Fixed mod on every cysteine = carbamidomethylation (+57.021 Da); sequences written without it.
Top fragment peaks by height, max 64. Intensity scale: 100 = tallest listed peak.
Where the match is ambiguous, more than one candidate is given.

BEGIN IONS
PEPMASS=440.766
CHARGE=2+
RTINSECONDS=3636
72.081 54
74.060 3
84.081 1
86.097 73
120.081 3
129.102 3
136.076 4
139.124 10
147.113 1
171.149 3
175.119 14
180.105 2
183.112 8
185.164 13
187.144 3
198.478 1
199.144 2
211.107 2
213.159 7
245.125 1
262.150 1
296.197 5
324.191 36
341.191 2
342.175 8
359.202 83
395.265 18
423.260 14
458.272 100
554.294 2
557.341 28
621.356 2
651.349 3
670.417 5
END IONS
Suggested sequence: (pyro)-QVLVVPSR
ID confidence: almost certain, 99%
Mods: cyclisation to pyroglutamate on the N-terminus; Elemental formula: C40H69N11O11; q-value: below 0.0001; Source protein: NAD-dependent epimerase/dehydratase domain-containing protein (SMACR_00540, A0A8S9A1T6); Residues: 270-277; Taxon: Sordaria macrospora; Observed mass: 879.517 Da; Order not fixed by the main ion series: Q1-V2
Peak assignments: 175.119 y(1), 262.150 y(2), 359.202 y(3), 458.272 y(4), 557.341 y(5), 211.107 b(2), 324.191 b(3), 423.260 b(4), 245.125 y(2)-NH3, 341.191 y(3)-H2O, 342.175 y(3)-NH3, 183.112 a(2), 296.197 a(3), 395.265 a(4), 171.149 internal VV-CO, 185.164 internal VL-CO, 199.144 internal VV, 213.159 internal VL, 72.081 imm V, 86.097 imm L/I

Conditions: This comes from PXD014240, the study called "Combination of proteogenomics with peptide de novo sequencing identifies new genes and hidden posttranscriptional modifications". Source organism: Sordaria macrospora. Experimental condition: strain: R19027 (wild type); genotype: wild type; genome: PRJNA391581; material: mycelium; time: 7 days; medium: BMM liquid medium; method: trypsin digestion, pH 8. The proteins underwent trypsin digestion.